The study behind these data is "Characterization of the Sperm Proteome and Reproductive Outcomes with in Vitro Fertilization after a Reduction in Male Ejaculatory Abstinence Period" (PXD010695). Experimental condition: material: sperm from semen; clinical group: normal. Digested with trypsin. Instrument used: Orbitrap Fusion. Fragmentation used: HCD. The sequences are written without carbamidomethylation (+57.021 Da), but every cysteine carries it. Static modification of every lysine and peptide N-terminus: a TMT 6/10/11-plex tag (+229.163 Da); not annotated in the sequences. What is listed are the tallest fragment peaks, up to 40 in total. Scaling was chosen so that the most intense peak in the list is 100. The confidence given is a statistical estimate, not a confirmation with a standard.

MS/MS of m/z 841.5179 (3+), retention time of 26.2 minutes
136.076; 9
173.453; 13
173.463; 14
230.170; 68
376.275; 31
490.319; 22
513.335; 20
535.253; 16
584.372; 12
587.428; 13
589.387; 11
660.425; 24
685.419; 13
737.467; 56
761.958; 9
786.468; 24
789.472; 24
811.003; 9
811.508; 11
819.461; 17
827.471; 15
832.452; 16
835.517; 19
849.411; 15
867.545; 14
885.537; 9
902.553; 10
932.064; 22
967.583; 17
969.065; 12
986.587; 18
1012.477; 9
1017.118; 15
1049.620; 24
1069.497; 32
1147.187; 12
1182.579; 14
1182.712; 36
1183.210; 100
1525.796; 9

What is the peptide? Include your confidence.
1. KIATEKDFLEAVNK, 99%

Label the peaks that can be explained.
cleaved tag at 230.170; y_1 at 376.275; y_2 at 490.319; b_1 at 587.428; y_3 at 589.387; y_4 at 660.425; b_7++ at 737.467; y_5 at 789.472; b_8++ at 811.003; b_8++ iso1 at 811.508; p-H2O+++ at 835.517; b_9++ at 867.545; y_6 at 902.553; b_10++ at 932.064; b_11++ at 967.583; b_12++ at 1017.118; y_7 at 1049.620
Apparently also in the isolation window: CAPFGSYGIAGEVTVTTAHK/3 at m/z 842.11, with y_2 at 513.335; y_3 at 584.372; y_4 at 685.419; y_5 at 786.468; b_6 at 849.411; y_6 at 885.537; y_7 at 986.587; b_7 at 1012.477; b_8 at 1069.497; b_9 at 1182.579